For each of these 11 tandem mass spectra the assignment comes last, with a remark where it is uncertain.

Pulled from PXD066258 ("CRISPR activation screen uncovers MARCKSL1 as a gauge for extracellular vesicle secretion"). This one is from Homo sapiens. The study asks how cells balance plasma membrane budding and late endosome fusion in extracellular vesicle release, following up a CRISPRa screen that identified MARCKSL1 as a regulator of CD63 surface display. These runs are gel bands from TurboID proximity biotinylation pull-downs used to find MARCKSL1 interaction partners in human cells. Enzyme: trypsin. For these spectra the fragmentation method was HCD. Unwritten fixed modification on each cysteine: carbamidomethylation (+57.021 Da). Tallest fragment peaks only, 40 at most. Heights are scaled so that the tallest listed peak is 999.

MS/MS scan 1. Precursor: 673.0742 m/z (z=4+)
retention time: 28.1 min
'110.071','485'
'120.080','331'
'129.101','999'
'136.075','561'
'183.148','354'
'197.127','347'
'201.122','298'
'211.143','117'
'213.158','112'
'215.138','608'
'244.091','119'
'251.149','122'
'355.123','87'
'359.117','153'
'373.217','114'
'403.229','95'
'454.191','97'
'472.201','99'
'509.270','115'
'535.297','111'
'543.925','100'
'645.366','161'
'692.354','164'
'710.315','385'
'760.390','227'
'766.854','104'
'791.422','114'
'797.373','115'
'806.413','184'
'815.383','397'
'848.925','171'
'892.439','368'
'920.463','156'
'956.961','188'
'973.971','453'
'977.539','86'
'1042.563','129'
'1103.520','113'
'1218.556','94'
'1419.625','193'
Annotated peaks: [(692.354, "y7"), (791.422, "y8"), (806.413, "y15++"), (920.463, "y17++"), (129.101, "y1-H2O"), (472.201, "b5-H2O"), (136.075, "Y immonium")]
Match: ESSSVLSCDISVDDKYIVTGSGDKK, 60%

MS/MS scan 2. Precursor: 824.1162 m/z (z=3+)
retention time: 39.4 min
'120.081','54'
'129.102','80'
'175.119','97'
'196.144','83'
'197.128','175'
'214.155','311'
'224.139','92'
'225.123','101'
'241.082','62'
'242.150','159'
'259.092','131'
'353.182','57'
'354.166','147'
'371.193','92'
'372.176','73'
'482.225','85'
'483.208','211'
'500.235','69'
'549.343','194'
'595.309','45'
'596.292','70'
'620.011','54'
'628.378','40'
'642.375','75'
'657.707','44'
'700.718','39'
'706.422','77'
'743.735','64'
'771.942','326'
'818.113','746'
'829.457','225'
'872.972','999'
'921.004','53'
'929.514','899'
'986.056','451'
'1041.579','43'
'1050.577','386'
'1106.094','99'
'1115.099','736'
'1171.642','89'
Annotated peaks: [(175.119, "y1"), (628.378, "y6"), (549.343, "y10++"), (642.375, "y12++"), (706.422, "y13++"), (771.942, "y14++"), (829.457, "y15++"), (872.972, "y16++"), (929.514, "y17++"), (986.056, "y18++"), (1050.577, "y19++"), (700.718, "y19+++"), (1115.099, "y20++"), (743.735, "y20+++"), (1171.642, "y21++"), (242.150, "b2"), (371.193, "b3"), (500.235, "b4"), (921.004, "y17-NH3++"), (1041.579, "y19-H2O++"), (1106.094, "y20-H2O++"), (224.139, "b2-H2O"), (225.123, "b2-NH3"), (353.182, "b3-H2O"), (354.166, "b3-NH3"), (482.225, "b4-H2O"), (483.208, "b4-NH3"), (595.309, "b5-H2O"), (596.292, "b5-NH3"), (214.155, "a2"), (818.113, "precursor-H2O+++"), (241.082, "int(EE-H2O)"), (259.092, "int(EE)"), (372.176, "int(LEE)")]
Match: QLEELLSDMKADVTRLPATIAR, 99%

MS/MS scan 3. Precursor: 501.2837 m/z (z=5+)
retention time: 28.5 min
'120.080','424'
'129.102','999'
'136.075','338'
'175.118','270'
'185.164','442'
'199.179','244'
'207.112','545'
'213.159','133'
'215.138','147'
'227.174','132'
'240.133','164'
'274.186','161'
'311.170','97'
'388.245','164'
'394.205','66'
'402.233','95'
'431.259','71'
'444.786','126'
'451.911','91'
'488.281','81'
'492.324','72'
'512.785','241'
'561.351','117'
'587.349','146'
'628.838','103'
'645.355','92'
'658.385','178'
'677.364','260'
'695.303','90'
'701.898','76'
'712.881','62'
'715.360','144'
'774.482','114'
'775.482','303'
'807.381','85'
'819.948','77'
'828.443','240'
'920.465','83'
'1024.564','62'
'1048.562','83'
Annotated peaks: [(431.259, "y4"), (628.838, "y11++"), (677.364, "y12++"), (451.911, "y12+++"), (712.881, "y13++"), (819.948, "y15++"), (213.159, "b2"), (129.102, "y1-H2O"), (185.164, "a2"), (120.080, "F immonium")]
Match: LVEKPSPLTLAPHDFANIKANVK, 90%

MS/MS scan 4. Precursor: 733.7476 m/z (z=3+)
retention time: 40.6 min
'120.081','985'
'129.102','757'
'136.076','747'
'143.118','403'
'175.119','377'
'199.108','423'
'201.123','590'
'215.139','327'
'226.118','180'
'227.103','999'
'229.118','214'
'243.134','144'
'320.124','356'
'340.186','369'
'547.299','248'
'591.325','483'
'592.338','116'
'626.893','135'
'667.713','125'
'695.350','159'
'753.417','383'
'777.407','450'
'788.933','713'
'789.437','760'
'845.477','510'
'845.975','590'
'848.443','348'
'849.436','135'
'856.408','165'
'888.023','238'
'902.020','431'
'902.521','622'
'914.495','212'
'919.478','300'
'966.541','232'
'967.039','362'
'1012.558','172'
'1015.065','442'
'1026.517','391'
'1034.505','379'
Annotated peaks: [(175.119, "y1"), (547.299, "y4"), (753.417, "y13++"), (788.933, "y14++"), (845.477, "y15++"), (902.020, "y16++"), (966.541, "y17++"), (1015.065, "y18++"), (591.325, "b12-NH3++"), (143.118, "a2"), (340.186, "int(PEI)"), (120.081, "F immonium"), (136.076, "Y immonium"), (789.437, "y14++ M+1"), (845.975, "y15++ M+1"), (902.521, "y16++ M+1"), (967.039, "y17++ M+1")]
Match: AVPEILAAGGRYDLLIPQFR, 90%

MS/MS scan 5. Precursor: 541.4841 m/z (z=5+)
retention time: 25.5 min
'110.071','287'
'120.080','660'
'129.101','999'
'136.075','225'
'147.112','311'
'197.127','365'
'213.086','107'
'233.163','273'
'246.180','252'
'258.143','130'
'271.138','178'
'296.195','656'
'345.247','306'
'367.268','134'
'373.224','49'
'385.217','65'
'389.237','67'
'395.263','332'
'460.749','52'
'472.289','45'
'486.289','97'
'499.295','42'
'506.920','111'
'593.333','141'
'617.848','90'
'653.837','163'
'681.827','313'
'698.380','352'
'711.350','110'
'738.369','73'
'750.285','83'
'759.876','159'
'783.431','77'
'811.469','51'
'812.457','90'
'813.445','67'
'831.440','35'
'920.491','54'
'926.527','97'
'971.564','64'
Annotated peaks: [(147.112, "y1"), (389.237, "y3"), (783.431, "y7"), (920.491, "y8"), (460.749, "y8++"), (653.837, "y12++"), (711.350, "y13++"), (759.876, "y14++"), (506.920, "y14+++"), (373.224, "b3"), (971.564, "b10"), (486.289, "b10++"), (593.333, "b12++"), (129.101, "y1-H2O"), (258.143, "y2-H2O"), (110.071, "H immonium")]
Match: MKLTLKGGAAVDPDSGLEHSAHVLEK, 90%

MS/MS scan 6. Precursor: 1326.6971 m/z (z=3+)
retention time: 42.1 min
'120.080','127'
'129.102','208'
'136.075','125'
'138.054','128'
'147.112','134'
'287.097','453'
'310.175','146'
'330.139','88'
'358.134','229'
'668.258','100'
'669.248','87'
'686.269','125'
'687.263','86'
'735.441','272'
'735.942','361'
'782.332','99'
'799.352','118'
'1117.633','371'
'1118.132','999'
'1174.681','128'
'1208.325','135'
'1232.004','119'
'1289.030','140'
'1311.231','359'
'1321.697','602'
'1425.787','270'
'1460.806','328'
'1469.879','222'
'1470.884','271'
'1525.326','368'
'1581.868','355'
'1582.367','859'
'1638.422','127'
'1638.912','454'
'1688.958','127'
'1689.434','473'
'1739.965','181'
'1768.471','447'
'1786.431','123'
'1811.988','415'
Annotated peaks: [(147.112, "y1"), (310.175, "y2"), (1469.879, "y12"), (735.441, "y12++"), (1117.633, "y19++"), (287.097, "b3"), (358.134, "b4"), (129.102, "y1-H2O"), (686.269, "b8-H2O"), (799.352, "b9-H2O"), (330.139, "a4"), (136.075, "Y immonium"), (735.942, "y12++ M+1"), (1470.884, "y12 M+1")]
Match: DGNASGTTLLEALDCILPPTRPTDKPLRLPLQDVYK, 60%

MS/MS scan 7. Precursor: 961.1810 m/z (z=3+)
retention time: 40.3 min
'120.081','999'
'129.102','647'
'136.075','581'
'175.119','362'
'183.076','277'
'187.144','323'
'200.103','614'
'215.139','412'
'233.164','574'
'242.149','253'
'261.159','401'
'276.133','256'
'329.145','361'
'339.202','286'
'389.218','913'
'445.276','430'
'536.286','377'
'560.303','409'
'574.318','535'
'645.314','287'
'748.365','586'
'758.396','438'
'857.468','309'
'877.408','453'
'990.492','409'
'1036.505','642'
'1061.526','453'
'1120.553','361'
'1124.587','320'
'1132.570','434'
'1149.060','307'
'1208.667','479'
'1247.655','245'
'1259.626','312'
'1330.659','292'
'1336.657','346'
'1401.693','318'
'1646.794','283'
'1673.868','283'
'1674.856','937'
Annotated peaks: [(445.276, "y4"), (1673.868, "y16"), (261.159, "b2"), (389.218, "b3"), (536.286, "b4"), (1208.667, "b11"), (129.102, "y1-H2O"), (233.164, "a2"), (276.133, "int(GFA)"), (339.202, "int(PLQ)"), (120.081, "F immonium")]
Match: FLQFVTGTSKVPLQGFAALEGMNGIQK, 60%

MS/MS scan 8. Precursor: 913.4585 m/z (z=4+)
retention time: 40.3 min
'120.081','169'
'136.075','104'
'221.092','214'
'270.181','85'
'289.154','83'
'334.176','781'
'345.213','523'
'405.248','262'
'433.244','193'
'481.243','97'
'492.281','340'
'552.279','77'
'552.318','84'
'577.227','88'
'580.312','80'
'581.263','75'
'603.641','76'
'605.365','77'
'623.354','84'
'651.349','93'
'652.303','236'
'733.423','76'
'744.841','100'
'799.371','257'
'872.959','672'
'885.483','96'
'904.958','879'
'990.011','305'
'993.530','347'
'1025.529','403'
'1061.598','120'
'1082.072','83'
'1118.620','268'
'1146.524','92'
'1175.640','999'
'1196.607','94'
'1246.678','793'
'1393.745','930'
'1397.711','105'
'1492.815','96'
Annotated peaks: [(904.958, "y17++"), (603.641, "y17+++"), (990.011, "y19++"), (1025.529, "y20++"), (1082.072, "y21++"), (1196.607, "y23++"), (581.263, "b5"), (652.303, "b6"), (799.371, "b7"), (1146.524, "b10"), (744.841, "b13++"), (872.959, "y17-CH4SO++"), (993.530, "y20-CH4SO++"), (270.181, "int(VLG)"), (334.176, "int(YAV)"), (120.081, "F immonium"), (136.075, "Y immonium")]
Match: HSQDLAFLSM(ox)LNDIAAVPATAM(ox)PFRGYAVLGGER, 90%

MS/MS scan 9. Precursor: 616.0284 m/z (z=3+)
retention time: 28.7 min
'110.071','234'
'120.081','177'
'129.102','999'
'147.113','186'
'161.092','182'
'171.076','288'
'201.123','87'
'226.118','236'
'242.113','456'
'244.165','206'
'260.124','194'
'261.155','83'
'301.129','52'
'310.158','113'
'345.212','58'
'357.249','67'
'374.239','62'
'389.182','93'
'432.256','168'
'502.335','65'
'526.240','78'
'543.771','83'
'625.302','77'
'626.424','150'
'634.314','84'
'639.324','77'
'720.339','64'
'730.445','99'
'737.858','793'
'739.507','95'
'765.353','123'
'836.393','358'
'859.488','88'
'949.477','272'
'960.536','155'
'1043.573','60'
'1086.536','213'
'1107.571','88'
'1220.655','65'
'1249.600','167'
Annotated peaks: [(147.113, "y1"), (261.155, "y2"), (374.239, "y3"), (502.335, "y4"), (730.445, "y6"), (859.488, "y7"), (960.536, "y8"), (1107.571, "y9"), (1220.655, "y10"), (626.424, "b6"), (739.507, "b7"), (129.102, "y1-H2O"), (1043.573, "y9-CH4SO")]
Match: KIIATVLM(ox)TEDIKLNK, 99%

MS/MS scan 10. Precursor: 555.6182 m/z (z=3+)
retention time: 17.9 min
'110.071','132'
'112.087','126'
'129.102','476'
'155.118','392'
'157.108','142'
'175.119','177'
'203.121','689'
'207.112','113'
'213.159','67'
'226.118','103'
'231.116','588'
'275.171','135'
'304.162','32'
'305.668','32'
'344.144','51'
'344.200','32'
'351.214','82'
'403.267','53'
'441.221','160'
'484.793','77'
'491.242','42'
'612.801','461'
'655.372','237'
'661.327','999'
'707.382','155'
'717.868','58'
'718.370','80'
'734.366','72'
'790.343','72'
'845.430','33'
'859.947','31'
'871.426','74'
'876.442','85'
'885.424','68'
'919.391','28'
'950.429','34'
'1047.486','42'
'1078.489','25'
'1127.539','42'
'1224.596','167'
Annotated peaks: [(275.171, "y3"), (403.267, "y4"), (734.366, "y7"), (871.426, "y8"), (1127.539, "y11"), (1224.596, "y12"), (612.801, "y12++"), (661.327, "y13++"), (441.221, "y13+++"), (717.868, "y14++"), (231.116, "b2"), (344.200, "b3"), (129.102, "y1-H2O"), (491.242, "y9-H2O++"), (203.121, "a2"), (226.118, "int(PGA)"), (110.071, "H immonium"), (718.370, "y14++ M+1")]
Match: VMLPPGAQHSDEKGAK, 99%

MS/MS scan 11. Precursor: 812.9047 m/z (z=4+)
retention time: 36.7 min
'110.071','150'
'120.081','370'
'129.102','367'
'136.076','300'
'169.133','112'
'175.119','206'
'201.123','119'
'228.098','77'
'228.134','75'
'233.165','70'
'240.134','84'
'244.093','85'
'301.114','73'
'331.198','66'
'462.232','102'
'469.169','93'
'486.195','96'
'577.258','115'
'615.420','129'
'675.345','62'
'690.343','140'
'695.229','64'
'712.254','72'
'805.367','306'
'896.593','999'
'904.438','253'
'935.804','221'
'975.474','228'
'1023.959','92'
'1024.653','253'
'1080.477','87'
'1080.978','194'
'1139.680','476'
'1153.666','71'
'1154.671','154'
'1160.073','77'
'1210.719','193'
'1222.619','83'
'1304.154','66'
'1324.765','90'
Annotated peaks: [(175.119, "y1"), (675.345, "y7"), (1222.619, "y22++"), (1304.154, "y23++"), (935.804, "y25+++"), (805.367, "b8"), (240.134, "b3-H2O"), (301.114, "int(GNE)"), (110.071, "H immonium"), (120.081, "F immonium"), (136.076, "Y immonium")]
Match: GTVGEPTYDAEFQHFLRGNEIVLSAGSTPR, 60%